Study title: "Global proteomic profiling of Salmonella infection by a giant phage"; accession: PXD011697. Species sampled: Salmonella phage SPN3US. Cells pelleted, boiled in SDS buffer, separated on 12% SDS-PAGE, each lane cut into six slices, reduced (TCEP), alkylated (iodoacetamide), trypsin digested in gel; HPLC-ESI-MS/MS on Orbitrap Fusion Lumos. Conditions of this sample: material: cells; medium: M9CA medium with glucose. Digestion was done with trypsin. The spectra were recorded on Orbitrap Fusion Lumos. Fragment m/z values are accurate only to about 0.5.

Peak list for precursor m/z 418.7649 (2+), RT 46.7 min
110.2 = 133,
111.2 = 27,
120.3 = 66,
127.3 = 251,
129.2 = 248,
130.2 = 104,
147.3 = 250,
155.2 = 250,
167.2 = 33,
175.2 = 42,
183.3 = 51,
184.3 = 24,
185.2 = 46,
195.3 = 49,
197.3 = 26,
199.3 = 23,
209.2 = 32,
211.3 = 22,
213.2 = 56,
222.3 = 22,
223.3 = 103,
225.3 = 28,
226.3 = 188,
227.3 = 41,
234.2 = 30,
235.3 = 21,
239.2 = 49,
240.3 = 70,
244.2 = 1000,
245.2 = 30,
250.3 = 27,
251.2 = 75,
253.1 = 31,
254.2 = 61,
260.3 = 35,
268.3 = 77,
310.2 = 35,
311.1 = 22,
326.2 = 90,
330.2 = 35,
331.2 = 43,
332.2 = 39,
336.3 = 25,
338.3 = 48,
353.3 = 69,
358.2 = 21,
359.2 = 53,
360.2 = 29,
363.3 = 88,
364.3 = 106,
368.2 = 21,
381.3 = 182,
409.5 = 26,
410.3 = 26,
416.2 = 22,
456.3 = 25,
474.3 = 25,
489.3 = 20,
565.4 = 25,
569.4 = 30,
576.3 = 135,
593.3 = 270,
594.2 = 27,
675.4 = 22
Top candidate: [Delta:H(2)C(2)]-KILPDPK (prob. 0.85)
Modified residues: an acetaldehyde adduct on the N-terminus
Bond coverage: 6 of 6
Measured neutral mass: 835.515 Da
Annotated peaks: 244.2 = y2, 593.3 = b5, 127.3 = a1, 147.3 = y1, 155.2 = b1, 129.2 = y1-H2O, 226.3 = y2-H2O, 381.3 = b3, 576.3 = b5-NH3, 364.3 = b3-NH3, 363.3 = b3-H2O, 268.3 = b2, 251.2 = b2-NH3, 240.3 = a2, 353.3 = a3, 359.2 = y3, 569.4 = y5, 250.3 = b2-H2O, 594.2 = b5 isotope, 456.3 = y4